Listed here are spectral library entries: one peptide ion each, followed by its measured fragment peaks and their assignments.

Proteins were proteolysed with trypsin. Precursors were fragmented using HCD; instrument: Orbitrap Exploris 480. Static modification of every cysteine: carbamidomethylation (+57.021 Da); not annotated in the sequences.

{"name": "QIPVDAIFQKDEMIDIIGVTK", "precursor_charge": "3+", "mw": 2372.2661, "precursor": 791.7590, "ms2": {"120.079": [77, "Imm-F"], "122.080": 45, "129.064": 212, "129.101": [152, "y1-H2O"], "147.111": [73, "y1"], "169.131": [333, "PV-CO internal"], "173.126": 56, "196.142": 320, "197.126": [491, "PV internal"], "214.152": [999, "a2"], "224.137": [161, "b2-H2O"], "230.147": [43, "y2-H2O"], "242.146": [192, "b2"], "248.157": [222, "y2"], "276.130": [56, "FQ internal"], "300.150": [55, "DAI internal"], "312.150": [225, "PVD internal"], "347.222": [46, "y3"], "383.187": [321, "PVDA internal"], "404.245": [256, "y4"], "433.596": 51, "468.275": 56, "470.618": 52, "479.291": 55, "485.631": 43, "496.267": [169, "PVDAI internal"], "507.757": 32, "516.311": 42, "517.327": [119, "y5"], "551.170": 48, "590.693": 34, "599.029": 69, "630.410": [112, "y6"], "636.057": 45, "643.335": [65, "PVDAIF internal"], "651.065": 38, "745.436": [168, "y7"], "751.855": 145, "764.126": 97, "764.446": 108, "779.489": 36, "779.808": 62, "785.484": 37, "785.811": 153, "786.800": 68, "818.926": [76, "y14++"], "858.513": [67, "y8"], "910.984": [38, "y16++"], "968.495": [98, "y17++"], "989.556": [63, "y9"], "1018.531": 43, "1060.642": 41, "1066.563": [277, "y19++"], "1118.595": [50, "y10"], "1120.520": 38, "1121.536": 35, "1143.549": 41, "1233.622": [148, "y11"], "1361.693": 86, "1362.718": 50, "1489.778": [58, "y13"], "1502.705": 52, "1636.840": [50, "y14"], "1637.843": [70, "y14 isotope"]}}
Probability correct: 99%